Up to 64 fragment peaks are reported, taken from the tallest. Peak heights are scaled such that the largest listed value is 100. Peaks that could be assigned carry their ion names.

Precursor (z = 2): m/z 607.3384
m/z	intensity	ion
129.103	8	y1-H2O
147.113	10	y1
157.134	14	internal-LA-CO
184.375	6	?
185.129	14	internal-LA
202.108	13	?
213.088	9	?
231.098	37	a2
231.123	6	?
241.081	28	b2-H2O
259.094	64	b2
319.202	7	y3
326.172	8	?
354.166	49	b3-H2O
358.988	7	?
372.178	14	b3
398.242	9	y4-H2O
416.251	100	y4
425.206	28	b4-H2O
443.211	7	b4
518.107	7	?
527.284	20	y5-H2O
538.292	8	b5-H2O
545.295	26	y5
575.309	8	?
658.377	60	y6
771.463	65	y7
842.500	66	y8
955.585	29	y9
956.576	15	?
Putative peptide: EELALLEPTAK
How sure: 99%
Bond coverage: 8 of 10 | Source protein: Probable prefoldin subunit 6 (RvY_09809-1, A0A1D1VD03) | Residues whose order the peaks leave open: T9-A10

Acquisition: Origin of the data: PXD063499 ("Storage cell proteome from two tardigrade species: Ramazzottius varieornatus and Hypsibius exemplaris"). Organisms in this study: Ramazzottius varieornatus and Hypsibius exemplaris. Conditions of this sample: material: storage cells; treatment: starved 48 h. Peptides were produced with trypsin as the protease. Mass spectrometer: Orbitrap Exploris 480. Fragmentation method: HCD.